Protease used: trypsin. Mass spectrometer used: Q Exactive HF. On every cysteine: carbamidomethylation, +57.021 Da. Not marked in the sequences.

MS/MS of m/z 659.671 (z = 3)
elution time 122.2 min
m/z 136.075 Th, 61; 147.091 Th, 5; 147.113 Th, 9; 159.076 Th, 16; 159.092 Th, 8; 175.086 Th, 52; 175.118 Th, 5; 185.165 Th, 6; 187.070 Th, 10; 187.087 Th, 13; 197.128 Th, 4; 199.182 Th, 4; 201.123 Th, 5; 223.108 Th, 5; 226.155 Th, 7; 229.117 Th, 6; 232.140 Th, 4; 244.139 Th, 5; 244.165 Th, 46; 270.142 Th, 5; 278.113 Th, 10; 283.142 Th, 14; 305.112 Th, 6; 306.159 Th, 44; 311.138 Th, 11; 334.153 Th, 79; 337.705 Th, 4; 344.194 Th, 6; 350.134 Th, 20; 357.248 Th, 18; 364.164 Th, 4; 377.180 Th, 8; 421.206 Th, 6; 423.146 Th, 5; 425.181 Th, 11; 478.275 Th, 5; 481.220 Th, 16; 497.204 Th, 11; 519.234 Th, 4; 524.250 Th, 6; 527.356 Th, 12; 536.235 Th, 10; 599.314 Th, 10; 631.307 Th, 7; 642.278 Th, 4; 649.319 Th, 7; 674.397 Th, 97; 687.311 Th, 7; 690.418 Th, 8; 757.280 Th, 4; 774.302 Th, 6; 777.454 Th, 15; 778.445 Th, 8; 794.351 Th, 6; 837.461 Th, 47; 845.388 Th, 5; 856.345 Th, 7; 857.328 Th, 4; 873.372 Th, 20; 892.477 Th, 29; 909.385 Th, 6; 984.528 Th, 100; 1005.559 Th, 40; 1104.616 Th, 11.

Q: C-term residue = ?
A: Lysine, written K.

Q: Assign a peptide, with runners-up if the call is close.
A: DAYFYNVVLDSYGILPK [very high]

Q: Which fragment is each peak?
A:
m/z 147.113: y1
m/z 244.165: y2
m/z 357.248: y3
m/z 527.356: y5
m/z 690.418: y6
m/z 777.454: y7
m/z 892.477: y8
m/z 1005.559: y9
m/z 1104.616: y10
m/z 187.070: b2
m/z 350.134: b3
m/z 497.204: b4
m/z 774.302: b6
m/z 873.372: b7
m/z 226.155: y2-H2O
m/z 757.280: b6-NH3
m/z 856.345: b7-NH3
m/z 159.076: a2
m/z 377.180: YNV internal
m/z 421.206: SYGI internal
m/z 425.181: FYN internal
m/z 524.250: FYNV internal
m/z 136.075: imm Y
Probably co-isolated: FWFYPVFVGR/2 at m/z 659.34, with y1 175.118, y2 232.140, b2 334.153, y4 478.275, b3 481.220, y6 674.397, y7 837.461, y8 984.528